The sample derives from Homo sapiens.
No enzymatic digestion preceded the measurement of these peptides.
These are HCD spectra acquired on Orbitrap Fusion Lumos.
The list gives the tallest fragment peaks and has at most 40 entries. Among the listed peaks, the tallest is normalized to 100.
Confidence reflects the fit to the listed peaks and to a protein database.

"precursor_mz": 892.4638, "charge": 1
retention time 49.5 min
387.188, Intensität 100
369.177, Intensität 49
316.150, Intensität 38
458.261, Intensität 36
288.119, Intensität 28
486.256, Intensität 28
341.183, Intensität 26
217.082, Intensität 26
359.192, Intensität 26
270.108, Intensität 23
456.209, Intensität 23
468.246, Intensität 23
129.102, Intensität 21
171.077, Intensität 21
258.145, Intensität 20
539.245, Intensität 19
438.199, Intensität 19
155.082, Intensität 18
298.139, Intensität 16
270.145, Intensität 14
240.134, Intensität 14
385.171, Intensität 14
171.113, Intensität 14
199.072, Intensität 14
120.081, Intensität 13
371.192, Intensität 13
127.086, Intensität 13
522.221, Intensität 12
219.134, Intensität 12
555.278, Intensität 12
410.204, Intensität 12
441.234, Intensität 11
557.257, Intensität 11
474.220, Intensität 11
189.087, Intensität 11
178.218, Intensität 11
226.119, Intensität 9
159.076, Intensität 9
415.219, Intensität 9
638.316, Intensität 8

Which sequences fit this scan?
VASEVSTSL
Reliability: 95%

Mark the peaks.
171.113 -> b2, 219.134 -> y2, 258.145 -> b3, 270.108 -> internal ASE-H2O, 288.119 -> internal ASE, 298.139 -> internal SEV-H2O, 316.150 -> internal SEV, 359.192 -> a4, 369.177 -> b4-H2O, 387.188 -> b4, 458.261 -> a5, 468.246 -> b5-H2O, 486.256 -> b5, 555.278 -> b6-H2O

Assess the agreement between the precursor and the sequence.
Compared with the calculated m/z (892.4622), the error amounts to +1.8 ppm.

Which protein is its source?
Protein SON (SON, P18583), residues 1321 to 1329.

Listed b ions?
b2, b3, b4 and b5.

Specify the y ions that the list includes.
y2.